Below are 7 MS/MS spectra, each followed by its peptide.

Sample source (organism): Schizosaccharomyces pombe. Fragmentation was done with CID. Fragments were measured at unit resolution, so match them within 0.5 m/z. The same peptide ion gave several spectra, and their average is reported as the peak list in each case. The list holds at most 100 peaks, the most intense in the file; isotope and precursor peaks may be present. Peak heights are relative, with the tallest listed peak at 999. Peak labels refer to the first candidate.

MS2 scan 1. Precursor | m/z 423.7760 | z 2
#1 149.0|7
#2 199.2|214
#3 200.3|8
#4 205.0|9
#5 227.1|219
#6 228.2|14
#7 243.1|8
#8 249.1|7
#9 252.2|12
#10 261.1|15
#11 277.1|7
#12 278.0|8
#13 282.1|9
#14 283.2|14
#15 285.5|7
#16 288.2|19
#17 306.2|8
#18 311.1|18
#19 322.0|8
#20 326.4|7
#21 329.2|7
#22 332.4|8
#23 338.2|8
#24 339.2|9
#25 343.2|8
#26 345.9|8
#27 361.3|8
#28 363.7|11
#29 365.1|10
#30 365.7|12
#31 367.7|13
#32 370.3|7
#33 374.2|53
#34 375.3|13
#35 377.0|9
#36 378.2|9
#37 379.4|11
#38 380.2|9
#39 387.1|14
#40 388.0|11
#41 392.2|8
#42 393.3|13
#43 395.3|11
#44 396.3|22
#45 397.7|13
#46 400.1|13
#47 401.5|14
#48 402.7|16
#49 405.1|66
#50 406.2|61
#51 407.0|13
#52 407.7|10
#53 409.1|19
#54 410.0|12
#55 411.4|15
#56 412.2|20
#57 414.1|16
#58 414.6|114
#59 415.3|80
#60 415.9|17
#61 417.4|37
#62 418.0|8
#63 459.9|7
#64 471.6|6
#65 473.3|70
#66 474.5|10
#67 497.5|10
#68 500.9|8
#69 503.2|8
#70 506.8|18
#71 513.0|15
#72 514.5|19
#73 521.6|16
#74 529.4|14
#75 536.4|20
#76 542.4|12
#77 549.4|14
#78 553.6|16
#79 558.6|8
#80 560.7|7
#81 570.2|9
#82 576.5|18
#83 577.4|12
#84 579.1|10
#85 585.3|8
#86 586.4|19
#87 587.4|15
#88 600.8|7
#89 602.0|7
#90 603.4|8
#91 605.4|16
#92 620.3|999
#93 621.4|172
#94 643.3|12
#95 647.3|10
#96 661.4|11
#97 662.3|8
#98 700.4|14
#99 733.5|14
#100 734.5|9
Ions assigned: {"199.2": "a2", "227.1": "b2", "414.6": "prec-H2O++", "620.3": "y5", "621.4": "y5 isotope"}
Possible sequences:
1) LIFVINK: very high

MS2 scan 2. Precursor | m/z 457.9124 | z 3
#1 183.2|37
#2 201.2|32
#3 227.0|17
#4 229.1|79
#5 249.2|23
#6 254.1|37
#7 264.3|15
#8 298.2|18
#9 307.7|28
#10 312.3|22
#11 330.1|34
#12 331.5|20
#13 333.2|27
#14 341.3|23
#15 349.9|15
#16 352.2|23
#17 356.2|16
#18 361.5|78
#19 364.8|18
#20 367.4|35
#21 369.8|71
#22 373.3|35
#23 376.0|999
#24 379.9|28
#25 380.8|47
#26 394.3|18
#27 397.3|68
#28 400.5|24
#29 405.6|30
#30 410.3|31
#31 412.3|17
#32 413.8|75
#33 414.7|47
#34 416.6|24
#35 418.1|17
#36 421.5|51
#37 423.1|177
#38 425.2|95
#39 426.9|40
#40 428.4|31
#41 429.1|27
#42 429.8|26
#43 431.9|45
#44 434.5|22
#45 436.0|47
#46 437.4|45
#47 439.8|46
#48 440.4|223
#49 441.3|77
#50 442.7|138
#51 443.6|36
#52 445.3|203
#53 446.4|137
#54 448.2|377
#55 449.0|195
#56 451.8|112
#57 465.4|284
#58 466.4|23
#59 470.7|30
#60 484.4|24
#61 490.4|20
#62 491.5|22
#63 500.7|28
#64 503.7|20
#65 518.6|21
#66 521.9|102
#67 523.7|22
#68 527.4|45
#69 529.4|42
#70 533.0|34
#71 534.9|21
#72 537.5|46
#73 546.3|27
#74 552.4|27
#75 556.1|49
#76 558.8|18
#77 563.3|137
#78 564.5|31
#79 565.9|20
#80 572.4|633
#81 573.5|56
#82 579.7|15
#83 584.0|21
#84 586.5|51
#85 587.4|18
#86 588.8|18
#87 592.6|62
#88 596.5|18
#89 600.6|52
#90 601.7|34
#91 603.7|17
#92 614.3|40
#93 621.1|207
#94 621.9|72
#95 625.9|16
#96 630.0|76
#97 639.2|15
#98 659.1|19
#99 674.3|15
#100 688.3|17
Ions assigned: {"229.1": "b2", "330.1": "b3", "333.2": "y3", "376.0": "y11-H2O+++", "423.1": "b8++", "425.2": "b4-H2O", "442.7": "b9-H2O++", "451.8": "b9++", "465.4": "y9++", "521.9": "y10++", "563.3": "y11-H2O++", "572.4": "y11++", "614.3": "y6", "621.1": "y12-H2O++"}
Possible sequences:
1) LDTITTISGHTGR: very high

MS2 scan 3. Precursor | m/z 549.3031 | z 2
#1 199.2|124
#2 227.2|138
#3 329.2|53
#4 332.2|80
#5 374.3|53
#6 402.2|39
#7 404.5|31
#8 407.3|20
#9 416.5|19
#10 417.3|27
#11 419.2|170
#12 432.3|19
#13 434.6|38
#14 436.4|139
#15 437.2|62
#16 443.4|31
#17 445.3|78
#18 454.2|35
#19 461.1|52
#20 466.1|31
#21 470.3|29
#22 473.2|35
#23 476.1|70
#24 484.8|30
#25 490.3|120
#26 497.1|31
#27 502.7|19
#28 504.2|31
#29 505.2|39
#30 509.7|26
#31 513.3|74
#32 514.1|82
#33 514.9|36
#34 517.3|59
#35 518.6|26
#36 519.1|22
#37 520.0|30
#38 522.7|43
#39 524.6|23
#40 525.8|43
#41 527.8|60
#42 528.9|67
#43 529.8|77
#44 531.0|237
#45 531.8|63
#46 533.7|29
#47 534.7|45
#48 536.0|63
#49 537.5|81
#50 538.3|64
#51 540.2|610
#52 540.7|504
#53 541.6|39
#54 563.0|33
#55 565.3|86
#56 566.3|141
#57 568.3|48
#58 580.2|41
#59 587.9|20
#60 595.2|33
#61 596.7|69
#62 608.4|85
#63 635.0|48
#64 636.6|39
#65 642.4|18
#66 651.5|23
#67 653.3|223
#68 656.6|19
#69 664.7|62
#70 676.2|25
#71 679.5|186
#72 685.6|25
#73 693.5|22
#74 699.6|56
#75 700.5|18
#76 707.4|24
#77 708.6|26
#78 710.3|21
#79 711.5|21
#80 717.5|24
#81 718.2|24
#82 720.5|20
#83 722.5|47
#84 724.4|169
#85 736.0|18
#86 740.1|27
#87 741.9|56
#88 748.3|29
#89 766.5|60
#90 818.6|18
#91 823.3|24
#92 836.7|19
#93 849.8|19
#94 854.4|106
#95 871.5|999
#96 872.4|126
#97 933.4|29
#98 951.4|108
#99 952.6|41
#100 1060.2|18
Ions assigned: {"199.2": "a2", "227.2": "b2", "332.2": "y3", "374.3": "b3", "402.2": "y4-NH3", "417.3": "a4", "419.2": "y4", "436.4": "y8++", "445.3": "b4", "490.3": "y5", "540.2": "prec-H2O++", "608.4": "b5", "653.3": "y6", "679.5": "b6", "707.4": "y7-NH3", "724.4": "y7", "766.5": "b7", "854.4": "y8-NH3", "871.5": "y8", "872.4": "y8 isotope", "951.4": "b9", "952.6": "b9 isotope"}
Possible sequences:
1) LIFAYASGQK: very high

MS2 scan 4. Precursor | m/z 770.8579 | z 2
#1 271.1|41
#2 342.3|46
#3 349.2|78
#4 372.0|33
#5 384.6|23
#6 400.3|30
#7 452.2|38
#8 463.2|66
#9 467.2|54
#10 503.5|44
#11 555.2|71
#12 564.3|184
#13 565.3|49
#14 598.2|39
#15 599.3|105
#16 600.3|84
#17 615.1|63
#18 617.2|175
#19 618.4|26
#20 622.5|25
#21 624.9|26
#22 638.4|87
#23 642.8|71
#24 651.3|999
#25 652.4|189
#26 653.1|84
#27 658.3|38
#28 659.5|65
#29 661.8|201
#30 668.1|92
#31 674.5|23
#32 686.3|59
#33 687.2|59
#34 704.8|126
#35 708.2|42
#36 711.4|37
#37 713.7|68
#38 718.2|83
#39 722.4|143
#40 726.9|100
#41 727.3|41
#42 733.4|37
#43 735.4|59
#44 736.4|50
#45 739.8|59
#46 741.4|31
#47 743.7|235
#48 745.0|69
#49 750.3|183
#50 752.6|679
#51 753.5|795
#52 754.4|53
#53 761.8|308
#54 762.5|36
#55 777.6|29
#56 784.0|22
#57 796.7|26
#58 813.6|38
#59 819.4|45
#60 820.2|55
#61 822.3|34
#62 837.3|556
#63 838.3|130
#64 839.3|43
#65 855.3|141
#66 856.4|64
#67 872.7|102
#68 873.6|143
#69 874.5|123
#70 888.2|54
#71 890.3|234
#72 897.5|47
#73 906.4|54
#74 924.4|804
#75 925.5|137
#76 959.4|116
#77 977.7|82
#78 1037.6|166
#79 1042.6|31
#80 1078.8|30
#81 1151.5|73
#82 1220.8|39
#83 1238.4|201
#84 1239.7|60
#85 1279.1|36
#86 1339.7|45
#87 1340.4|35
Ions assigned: {"349.2": "y3", "372.0": "b4-H2O", "463.2": "y4", "564.3": "y5", "565.3": "y5 isotope", "599.3": "b6-H2O", "617.2": "b6", "651.3": "y6", "652.4": "y6 isotope", "686.3": "b7-H2O", "687.2": "b7-NH3", "704.8": "y14-H2O++", "750.3": "y7", "761.8": "prec-H2O++", "819.4": "y8-H2O", "837.3": "y8", "838.3": "y8 isotope", "890.3": "b9", "906.4": "y9-H2O", "924.4": "y9", "925.5": "y9 isotope", "959.4": "b10-H2O", "1037.6": "y10", "1151.5": "y11", "1238.4": "y12", "1339.7": "y13"}
Possible sequences:
1) NSTSNLSSVSTNSDK: very high

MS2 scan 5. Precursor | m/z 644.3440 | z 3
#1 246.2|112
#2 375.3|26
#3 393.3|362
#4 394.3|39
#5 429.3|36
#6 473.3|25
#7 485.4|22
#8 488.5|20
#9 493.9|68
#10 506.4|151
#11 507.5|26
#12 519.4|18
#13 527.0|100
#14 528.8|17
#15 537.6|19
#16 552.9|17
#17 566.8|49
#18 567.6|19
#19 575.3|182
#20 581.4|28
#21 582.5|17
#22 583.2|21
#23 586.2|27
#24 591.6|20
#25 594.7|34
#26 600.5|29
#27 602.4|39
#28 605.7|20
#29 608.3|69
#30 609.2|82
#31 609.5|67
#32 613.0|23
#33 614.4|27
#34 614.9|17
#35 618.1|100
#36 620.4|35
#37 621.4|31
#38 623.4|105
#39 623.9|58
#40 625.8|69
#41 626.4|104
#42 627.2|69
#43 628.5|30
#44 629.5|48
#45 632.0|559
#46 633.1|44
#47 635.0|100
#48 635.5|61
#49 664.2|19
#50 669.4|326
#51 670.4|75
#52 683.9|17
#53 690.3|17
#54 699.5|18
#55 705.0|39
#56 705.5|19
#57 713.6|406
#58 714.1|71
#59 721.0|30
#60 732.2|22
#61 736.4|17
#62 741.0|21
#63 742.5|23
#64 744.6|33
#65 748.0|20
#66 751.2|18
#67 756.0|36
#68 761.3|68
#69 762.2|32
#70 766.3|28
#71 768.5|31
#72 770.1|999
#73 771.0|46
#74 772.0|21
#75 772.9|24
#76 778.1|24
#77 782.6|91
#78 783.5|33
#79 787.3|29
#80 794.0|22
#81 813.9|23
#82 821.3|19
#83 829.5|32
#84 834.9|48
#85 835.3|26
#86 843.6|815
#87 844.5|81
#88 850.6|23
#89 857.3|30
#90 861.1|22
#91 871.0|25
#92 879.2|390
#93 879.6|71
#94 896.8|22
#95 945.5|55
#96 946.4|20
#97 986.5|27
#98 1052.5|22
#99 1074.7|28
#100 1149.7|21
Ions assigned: {"246.2": "y2", "375.3": "y3-H2O", "393.3": "y3", "394.3": "y3 isotope", "429.3": "b7++", "473.3": "y7++", "493.9": "b8++", "506.4": "y4", "507.5": "y4 isotope", "575.3": "b9++", "581.4": "b5", "632.0": "b10++", "669.4": "y5", "670.4": "y5 isotope", "713.6": "b11++", "770.1": "b12++", "782.6": "y6 or y12++", "843.6": "b13++", "879.2": "b14++", "945.5": "y7", "946.4": "y7 isotope", "986.5": "b8", "1074.7": "y8", "1149.7": "b9"}
Possible sequences:
1) NRPNVYIEYLYLFAR: very high

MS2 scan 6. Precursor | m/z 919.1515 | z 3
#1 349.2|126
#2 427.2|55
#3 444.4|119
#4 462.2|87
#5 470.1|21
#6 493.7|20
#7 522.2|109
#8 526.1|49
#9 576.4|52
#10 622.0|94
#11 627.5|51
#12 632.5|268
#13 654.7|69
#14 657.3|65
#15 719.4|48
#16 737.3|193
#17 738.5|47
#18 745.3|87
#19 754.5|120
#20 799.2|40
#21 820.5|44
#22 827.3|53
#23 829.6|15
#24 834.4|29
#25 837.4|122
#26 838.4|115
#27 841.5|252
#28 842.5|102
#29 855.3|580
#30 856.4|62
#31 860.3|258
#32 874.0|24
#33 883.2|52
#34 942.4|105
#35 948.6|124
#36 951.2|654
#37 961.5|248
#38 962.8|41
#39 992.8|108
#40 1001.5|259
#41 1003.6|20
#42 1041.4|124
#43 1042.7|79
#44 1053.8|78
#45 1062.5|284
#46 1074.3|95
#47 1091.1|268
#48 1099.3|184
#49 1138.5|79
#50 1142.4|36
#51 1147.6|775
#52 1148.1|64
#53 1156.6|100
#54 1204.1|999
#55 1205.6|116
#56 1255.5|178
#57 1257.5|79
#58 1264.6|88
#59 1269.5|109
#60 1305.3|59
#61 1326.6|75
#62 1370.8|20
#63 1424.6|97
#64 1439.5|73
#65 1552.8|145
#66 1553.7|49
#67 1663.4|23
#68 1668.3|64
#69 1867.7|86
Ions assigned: {"349.2": "y3", "427.2": "b4", "462.2": "y4", "522.2": "b5-H2O", "632.5": "y6", "657.3": "y13-H2O++", "737.3": "b7-NH3", "745.3": "y7", "754.5": "b7", "837.4": "b8-H2O", "841.5": "b16++", "855.3": "b8", "856.4": "b8 isotope", "860.3": "y8", "948.6": "b18++", "951.2": "y18++", "961.5": "y9", "992.8": "y19-H2O++", "1001.5": "y19++", "1053.8": "b20-H2O++", "1062.5": "b20++", "1091.1": "b21++", "1138.5": "b22-H2O++", "1147.6": "b22++", "1156.6": "y22-NH3++ or y22-H2O++", "1204.1": "b23++", "1264.6": "y24++", "1305.3": "b25++", "1424.6": "b13"}
Possible sequences:
1) NNPTLDVTPPEFVSGLITDLGIIDSK: high

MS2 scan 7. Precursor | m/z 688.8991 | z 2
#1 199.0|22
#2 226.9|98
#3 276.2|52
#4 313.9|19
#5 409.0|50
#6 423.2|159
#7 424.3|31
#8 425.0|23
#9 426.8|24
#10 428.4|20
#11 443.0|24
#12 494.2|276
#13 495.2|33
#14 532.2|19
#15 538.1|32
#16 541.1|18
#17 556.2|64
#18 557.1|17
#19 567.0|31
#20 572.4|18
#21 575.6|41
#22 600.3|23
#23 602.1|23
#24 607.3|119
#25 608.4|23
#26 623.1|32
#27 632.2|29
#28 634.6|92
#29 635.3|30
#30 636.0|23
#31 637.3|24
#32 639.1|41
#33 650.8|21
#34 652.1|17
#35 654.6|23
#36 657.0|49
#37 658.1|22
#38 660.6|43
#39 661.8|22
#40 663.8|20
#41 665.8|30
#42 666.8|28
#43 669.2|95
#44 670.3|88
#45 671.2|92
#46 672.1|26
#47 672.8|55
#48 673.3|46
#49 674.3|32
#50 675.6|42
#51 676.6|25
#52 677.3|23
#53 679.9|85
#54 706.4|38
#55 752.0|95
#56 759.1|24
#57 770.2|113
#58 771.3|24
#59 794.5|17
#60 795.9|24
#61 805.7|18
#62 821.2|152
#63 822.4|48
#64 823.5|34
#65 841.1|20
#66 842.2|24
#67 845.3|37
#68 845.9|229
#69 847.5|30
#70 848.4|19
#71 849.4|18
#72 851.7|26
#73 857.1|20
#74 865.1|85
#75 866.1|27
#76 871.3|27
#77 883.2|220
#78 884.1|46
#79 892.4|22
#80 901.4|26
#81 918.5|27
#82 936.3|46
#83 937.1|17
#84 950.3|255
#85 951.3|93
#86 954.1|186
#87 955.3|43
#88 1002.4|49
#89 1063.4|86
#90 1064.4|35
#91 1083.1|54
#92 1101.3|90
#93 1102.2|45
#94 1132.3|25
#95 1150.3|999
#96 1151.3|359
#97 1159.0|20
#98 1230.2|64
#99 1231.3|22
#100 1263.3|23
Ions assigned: {"199.0": "a2", "226.9": "b2", "423.2": "b4", "424.3": "b4 isotope", "639.1": "b6-H2O", "657.0": "b6", "658.1": "b6 isotope", "679.9": "prec-H2O++", "857.1": "y7", "936.3": "y8-H2O", "954.1": "y8", "1101.3": "b10", "1102.2": "b10 isotope", "1132.3": "y10-H2O", "1150.3": "y10", "1151.3": "y10 isotope", "1263.3": "y11"}
Possible sequences:
1) LIPVPHGHHLTR: very high